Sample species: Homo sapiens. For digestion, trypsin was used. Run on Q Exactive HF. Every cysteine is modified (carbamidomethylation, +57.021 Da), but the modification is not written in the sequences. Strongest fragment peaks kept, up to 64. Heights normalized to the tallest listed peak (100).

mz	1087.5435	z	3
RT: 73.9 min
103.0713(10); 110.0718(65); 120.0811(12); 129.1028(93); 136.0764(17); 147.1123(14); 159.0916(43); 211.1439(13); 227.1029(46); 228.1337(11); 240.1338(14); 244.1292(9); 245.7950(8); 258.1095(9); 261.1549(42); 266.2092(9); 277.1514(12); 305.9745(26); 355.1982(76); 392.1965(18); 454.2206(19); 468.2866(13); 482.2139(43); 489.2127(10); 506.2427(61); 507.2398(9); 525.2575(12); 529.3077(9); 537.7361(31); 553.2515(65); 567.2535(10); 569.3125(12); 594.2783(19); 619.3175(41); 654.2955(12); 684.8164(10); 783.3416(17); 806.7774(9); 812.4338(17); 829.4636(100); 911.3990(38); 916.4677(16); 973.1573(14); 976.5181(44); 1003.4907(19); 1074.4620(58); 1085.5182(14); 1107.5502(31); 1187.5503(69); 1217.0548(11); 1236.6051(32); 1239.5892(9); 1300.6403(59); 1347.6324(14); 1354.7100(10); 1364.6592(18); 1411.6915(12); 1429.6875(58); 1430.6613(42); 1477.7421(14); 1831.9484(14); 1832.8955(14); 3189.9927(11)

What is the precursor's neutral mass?
The calculation (m/z − 1.00728) × 3 returns 3259.609 Da.

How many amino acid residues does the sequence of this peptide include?
27 residues in total.

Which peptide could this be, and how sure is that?
TGWHATEQYLIEPEKIQEMFPLLNMNK (0.99)

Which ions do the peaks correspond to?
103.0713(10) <none>; 110.0718(65) <immonium H>; 120.0811(12) <immonium F>; 129.1028(93) <y(1)-H2O>; 136.0764(17) <immonium Y>; 147.1123(14) <y(1)>; 159.0916(43) <immonium W>; 211.1439(13) <internal-PL>; 227.1029(46) <internal-EP>; 228.1337(11) <internal-LN>; 240.1338(14) <none>; 244.1292(9) <y(2)-NH3>; 245.7950(8) <none>; 258.1095(9) <internal-EQ>; 261.1549(42) <y(2)>; 266.2092(9) <none>; 277.1514(12) <none>; 305.9745(26) <none>; 355.1982(76) <internal-PEK>; 392.1965(18) <y(3)>; 454.2206(19) <a(4)>; 468.2866(13) <none>; 482.2139(43) <b(4)>; 489.2127(10) <y(4)-NH3>; 506.2427(61) <y(4)>; 507.2398(9) <none>; 525.2575(12) <a(5)>; 529.3077(9) <none>; 537.7361(31) <b(9)++>; 553.2515(65) <b(5)>; 567.2535(10) <none>; 569.3125(12) <internal-PLLNM>; 594.2783(19) <b(10)++>; 619.3175(41) <y(5)>; 654.2955(12) <b(6)>; 684.8164(10) <none>; 783.3416(17) <b(7)>; 806.7774(9) <none>; 812.4338(17) <y(7)-NH3>; 829.4636(100) <y(7)>; 911.3990(38) <b(8)>; 916.4677(16) <y(15)++>; 973.1573(14) <none>; 976.5181(44) <y(8)>; 1003.4907(19) <none>; 1074.4620(58) <b(9)>; 1085.5182(14) <none>; 1107.5502(31) <y(9)>; 1187.5503(69) <b(10)>; 1217.0548(11) <none>; 1236.6051(32) <y(10)>; 1239.5892(9) <none>; 1300.6403(59) <b(11)>; 1347.6324(14) <y(11)-NH3>; 1354.7100(10) <y(22)++>; 1364.6592(18) <y(11)>; 1411.6915(12) <b(12)-H2O>; 1429.6875(58) <b(12)>; 1430.6613(42) <none>; 1477.7421(14) <y(12)>; 1831.9484(14) <y(15)>; 1832.8955(14) <none>; 3189.9927(11) <none>

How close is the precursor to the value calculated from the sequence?
The calculated value is m/z 1087.5421, and the resulting error is +1.3 ppm.

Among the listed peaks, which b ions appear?
b4, b5, b6, b7, b8, b9, b10, b11 and b12.

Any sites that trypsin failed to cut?
The count is 1, after K15.

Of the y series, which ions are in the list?
y1, y2, y3, y4, y5, y7, y8, y9, y10, y11, y12, y15 and y22.